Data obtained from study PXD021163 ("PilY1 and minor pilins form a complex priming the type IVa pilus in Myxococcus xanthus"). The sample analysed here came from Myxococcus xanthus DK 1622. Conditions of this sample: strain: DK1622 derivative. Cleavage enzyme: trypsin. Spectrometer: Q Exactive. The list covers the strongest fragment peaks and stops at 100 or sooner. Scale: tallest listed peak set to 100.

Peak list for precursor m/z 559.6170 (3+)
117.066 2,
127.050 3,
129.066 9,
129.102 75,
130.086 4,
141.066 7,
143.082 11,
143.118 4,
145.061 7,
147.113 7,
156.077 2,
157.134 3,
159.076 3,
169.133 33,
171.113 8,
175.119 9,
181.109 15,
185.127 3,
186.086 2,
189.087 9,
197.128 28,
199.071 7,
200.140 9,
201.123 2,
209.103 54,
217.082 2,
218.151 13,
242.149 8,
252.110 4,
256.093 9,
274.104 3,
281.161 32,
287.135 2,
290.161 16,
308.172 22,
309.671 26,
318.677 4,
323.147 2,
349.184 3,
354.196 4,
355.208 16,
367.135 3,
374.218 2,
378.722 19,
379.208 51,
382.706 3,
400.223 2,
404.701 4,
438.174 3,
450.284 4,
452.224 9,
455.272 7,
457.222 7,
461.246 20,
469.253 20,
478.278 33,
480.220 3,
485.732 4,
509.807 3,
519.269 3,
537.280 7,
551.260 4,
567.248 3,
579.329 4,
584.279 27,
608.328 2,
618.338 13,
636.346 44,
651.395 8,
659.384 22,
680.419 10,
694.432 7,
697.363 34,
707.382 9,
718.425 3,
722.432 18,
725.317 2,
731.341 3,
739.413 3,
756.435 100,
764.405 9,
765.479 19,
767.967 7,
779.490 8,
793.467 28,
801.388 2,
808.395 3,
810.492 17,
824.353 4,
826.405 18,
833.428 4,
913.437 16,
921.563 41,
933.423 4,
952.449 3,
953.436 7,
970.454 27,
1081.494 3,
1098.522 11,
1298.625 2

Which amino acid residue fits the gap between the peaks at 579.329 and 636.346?
Spacing 57.017 -> glycine (G), residue mass 57.021.

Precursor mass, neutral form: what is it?
It comes to 1675.829 Da, via (m/z − 1.00728) × 3.

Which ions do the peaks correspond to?
147.113 = y1; 218.151 = y2; 355.208 = y3; 469.253 = y4; 584.279 = y5; 697.363 = y6; 349.184 = y6++; 826.405 = y7; 913.437 = y8; 457.222 = y8++; 970.454 = y9; 485.732 = y9++; 1098.522 = y11; 1298.625 = y13; 209.103 = b2; 308.172 = b3; 379.208 = b4; 478.278 = b5; 579.329 = b6; 636.346 = b7; 318.677 = b7++; 707.382 = b8; 354.196 = b8++; 764.405 = b9; 382.706 = b9++; 129.102 = y1-H2O; 130.086 = y1-NH3; 200.140 = y2-H2O; 201.123 = y2-NH3; 452.224 = y4-NH3; 567.248 = y5-NH3; 808.395 = y7-H2O; 404.701 = y7-H2O++; 952.449 = y9-H2O; 953.436 = y9-NH3; 1081.494 = y11-NH3; 281.161 = b6-H2O++; 618.338 = b7-H2O; 309.671 = b7-H2O++; 833.428 = b10-H2O; 181.109 = a2; 450.284 = a5; 117.066 = int GS-CO; 127.050 = int GS-H2O; 129.066 = int GA; 141.066 = int TG-H2O; 143.118 = int AV-CO; 145.061 = int GS; 159.076 = int TG; 171.113 = int AV; 186.086 = int GAG; 189.087 = int SE-CO; 199.071 = int SE-H2O; 217.082 = int SE; 252.110 = int NH; 256.093 = int GSE-H2O; 274.104 = int GSE; 287.135 = int TGAG; 323.147 = int NHA; 367.135 = int DNH; 438.174 = int DNHA; 480.220 = int LDNH

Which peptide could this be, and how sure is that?
HAVAVTGAGSELDNHAK (0.99)
Looks chimeric with: AAVGRPVAAKPVVSQAR (3+), giving 143.082 = b2; 175.119 = y1; 242.149 = b3; 455.272 = b5; 461.246 = y4; 651.395 = b7; 659.384 = y6; 722.432 = b8; 756.435 = y7; 793.467 = b9; 921.563 = b10